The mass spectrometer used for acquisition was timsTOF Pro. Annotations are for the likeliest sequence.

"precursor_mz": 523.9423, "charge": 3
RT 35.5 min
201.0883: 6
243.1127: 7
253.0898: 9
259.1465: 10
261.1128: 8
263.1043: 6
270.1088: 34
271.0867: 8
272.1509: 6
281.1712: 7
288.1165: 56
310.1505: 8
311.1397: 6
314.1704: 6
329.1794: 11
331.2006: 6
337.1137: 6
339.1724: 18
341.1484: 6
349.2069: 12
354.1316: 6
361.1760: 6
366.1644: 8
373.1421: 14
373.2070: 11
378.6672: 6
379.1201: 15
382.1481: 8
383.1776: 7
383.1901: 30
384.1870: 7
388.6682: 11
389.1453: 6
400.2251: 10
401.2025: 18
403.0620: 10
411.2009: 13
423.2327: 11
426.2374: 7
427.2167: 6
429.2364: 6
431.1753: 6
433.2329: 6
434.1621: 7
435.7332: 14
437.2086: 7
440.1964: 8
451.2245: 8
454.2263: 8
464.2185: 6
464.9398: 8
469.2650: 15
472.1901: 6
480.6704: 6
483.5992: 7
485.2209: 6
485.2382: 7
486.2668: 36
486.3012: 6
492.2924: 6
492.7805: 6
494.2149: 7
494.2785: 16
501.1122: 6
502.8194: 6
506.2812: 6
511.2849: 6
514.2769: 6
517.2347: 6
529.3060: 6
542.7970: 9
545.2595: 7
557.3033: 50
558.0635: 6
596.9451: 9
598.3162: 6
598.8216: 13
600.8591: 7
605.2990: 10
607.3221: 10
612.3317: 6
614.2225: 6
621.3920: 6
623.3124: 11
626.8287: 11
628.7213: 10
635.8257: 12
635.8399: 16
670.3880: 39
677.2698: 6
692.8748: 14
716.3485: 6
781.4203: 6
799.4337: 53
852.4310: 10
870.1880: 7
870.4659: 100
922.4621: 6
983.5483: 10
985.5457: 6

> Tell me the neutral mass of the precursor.
First m/z − 1.00728, then × 3: 1568.805 Da.

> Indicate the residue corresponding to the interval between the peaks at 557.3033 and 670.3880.
The two peaks differ by 113.0847; this matches leucine or isoleucine (L/I), residue mass 113.0841.

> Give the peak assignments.
349.2069 y3, 486.2668 y4, 557.3033 y5, 670.3880 y6, 799.4337 y7, 870.4659 y8, 435.7332 y8++, 983.5483 y9, 542.7970 y10++, 607.3221 y11++, 635.8399 y12++, 331.2006 y3-H2O, 781.4203 y7-H2O, 427.2167 y8-NH3++, 598.3162 y11-H2O++, 626.8287 y12-H2O++, 270.1088 internal GET-H2O, 288.1165 internal GET, 310.1505 internal AHT, 314.1704 internal IAE, 401.2025 internal IGET, 411.2009 internal AHTT, 423.2327 internal IAHT

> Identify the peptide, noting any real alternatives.
DAIGETIAEIAHTTK [firm]

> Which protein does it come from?
Seed biotin-containing protein SBP65 (SBP65, Q41060, Pisum sativum), residues 496 to 510; number of other genes with the same peptide: 2.

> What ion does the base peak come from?
Peak at m/z 870.4659, assigned y8: the last 8 residues (AEIAHTTK), charge 1+.